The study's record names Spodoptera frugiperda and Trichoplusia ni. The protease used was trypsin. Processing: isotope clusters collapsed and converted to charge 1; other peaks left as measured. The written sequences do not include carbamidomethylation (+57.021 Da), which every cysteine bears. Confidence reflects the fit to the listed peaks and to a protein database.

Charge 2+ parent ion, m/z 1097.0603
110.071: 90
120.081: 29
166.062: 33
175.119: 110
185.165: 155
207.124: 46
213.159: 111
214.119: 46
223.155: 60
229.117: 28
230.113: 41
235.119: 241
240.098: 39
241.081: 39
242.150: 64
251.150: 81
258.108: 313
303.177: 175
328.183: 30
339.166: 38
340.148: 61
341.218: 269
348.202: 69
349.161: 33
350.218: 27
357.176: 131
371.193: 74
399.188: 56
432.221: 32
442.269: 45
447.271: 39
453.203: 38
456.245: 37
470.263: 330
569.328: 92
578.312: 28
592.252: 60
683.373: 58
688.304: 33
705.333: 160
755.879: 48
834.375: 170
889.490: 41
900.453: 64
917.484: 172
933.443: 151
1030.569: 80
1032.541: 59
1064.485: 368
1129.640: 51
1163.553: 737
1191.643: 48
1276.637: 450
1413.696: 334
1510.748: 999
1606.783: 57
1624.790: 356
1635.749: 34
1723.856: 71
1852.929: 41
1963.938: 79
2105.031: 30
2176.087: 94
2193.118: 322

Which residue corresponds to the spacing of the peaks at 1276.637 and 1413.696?
Difference 137.059, in line with histidine (H) (residue mass 137.059).

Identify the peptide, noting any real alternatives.
VIQEVNPHIVMVELCEQR, probability 99%

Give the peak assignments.
110.071  imm(H)
175.119  y1
185.165  a2
207.124  internal PH-CO
213.159  b2
214.119  internal VN
223.155  internal HI-CO
229.117  internal EV
230.113  internal QE-CO
235.119  internal PH
240.098  internal QE-H2O
242.150  internal IQ
251.150  internal HI
258.108  internal QE
303.177  y2
339.166  internal QEV-H2O
341.218  b3
348.202  internal PHI
349.161  internal NPH
350.218  internal HIV
357.176  internal QEV
371.193  internal IQE
432.221  y3
442.269  a4
447.271  internal PHIV
470.263  b4
569.328  b5
578.312  internal PHIVM
592.252  y4
683.373  b6
688.304  y5-NH3
705.333  y5
755.879  y12++
834.375  y6
889.490  a8
900.453  b8-NH3
917.484  b8
933.443  y7
1030.569  b9
1064.485  y8
1129.640  b10
1163.553  y9
1276.637  y10
1413.696  y11
1510.748  y12
1606.783  y13-H2O
1624.790  y13
1723.856  y14
1963.938  y16-NH3
2193.118  parent

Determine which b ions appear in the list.
b2, b3, b4, b5, b6, b8, b9 and b10.

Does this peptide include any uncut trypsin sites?
There are none.

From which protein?
TraB domain-containing protein isoform X1 (LOC118262140, A0A9R0EE95, Spodoptera frugiperda), residues 146 to 163 (other genes whose proteins hold it: 3).

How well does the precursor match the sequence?
The calculated m/z is 1097.0614, so the error is -1.0 ppm.